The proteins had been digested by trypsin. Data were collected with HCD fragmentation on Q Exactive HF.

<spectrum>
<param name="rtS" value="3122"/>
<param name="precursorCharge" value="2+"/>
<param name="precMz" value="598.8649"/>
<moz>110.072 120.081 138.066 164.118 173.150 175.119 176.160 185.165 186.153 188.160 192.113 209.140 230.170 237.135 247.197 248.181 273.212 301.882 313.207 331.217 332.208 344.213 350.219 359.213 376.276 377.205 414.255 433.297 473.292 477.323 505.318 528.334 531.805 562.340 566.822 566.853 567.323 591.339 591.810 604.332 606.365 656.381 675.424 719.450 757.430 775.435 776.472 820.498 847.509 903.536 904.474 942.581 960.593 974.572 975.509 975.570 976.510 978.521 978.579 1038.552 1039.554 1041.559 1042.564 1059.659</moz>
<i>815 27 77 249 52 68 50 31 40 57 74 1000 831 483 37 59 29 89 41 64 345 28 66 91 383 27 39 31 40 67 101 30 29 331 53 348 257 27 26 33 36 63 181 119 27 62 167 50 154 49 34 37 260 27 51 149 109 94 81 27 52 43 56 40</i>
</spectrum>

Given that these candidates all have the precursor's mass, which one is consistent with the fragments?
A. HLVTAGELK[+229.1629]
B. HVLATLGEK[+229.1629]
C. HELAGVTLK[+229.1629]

HVLATLGEK[+229.1629], option B. Matching the b and y ions to the spectrum gives 5 for A, 10 for B and 2 for C.

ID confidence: almost certain
Peak assignments: Imm-H at 110.072 | a2 at 209.140 | whole tag at 230.170 | b2 at 237.135 | b3-H2O at 332.208 | b3 at 350.219 | y1 at 376.276 | y2 at 505.318 | y3 at 562.340 | y4 at 675.424 | y5 at 776.472 | y6 at 847.509 | y7-H2O at 942.581 | y7 at 960.593 | y8 at 1059.659